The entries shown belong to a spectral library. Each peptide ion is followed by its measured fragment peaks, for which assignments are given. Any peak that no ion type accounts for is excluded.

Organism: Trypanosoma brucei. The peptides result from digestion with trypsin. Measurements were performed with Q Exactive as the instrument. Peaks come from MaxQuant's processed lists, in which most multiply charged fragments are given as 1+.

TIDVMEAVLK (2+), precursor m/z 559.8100
104.053;0.04 (Imm-M)
129.103;0.27 (y1-H2O+)
130.087;0.09 (y1-NH3+)
147.113;0.12 (y1+)
187.144;1.00 (a2+)
197.130;0.05 (b2-H2O+)
201.124;0.27 (int(ID-CO))
215.139;0.15 (b2+)
229.119;0.10 (int(ID))
260.197;0.07 (y2+)
330.167;0.05 (b3+)
332.127;0.07 (int(MEA))
359.266;0.04 (y3+)
430.302;0.04 (y4+)
690.385;0.10 (y6+)
789.460;0.06 (y7+)
841.412;0.26 (b8-H2O+)
904.482;0.39 (y8+)
Est. probability: 0.99